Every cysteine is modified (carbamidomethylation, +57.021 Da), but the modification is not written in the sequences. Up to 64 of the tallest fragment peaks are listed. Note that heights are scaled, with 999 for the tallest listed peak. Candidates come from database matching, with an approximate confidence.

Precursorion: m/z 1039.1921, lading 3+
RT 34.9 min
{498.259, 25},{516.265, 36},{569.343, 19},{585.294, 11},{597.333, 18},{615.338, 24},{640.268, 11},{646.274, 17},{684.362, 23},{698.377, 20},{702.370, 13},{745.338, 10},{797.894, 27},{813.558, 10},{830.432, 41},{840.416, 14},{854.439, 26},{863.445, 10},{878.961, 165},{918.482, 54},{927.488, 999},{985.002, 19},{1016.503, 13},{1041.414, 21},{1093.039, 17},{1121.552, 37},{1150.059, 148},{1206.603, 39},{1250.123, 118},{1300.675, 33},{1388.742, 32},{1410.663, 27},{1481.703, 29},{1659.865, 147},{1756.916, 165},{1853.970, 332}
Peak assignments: 918.48 is y16-H2O 2+, 927.49 is b9, 985.00 is y17 2+, 1853.97 is y16
Rank 1: SPTEDIKVGGYDVPRGTMVM(+15.99)VNAWAIHR
How sure: 35%
Close rivals: SPTEDIKVGGYDVPRGTM(+15.99)VMVNAWAIHR (prob. 25%)
The site of the modification is ambiguous.

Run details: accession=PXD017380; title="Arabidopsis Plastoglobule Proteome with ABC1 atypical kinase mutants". The sample is from Arabidopsis thaliana. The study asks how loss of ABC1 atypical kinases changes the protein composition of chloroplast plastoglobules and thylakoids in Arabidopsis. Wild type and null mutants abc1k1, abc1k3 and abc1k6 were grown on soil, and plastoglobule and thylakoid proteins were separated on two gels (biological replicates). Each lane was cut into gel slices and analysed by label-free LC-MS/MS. The sample: strain: Col-0; time: 2.5 weeks growth; medium: soil, 16 hour photoperiod. The protease here was trypsin. The measurements were made on Q Exactive.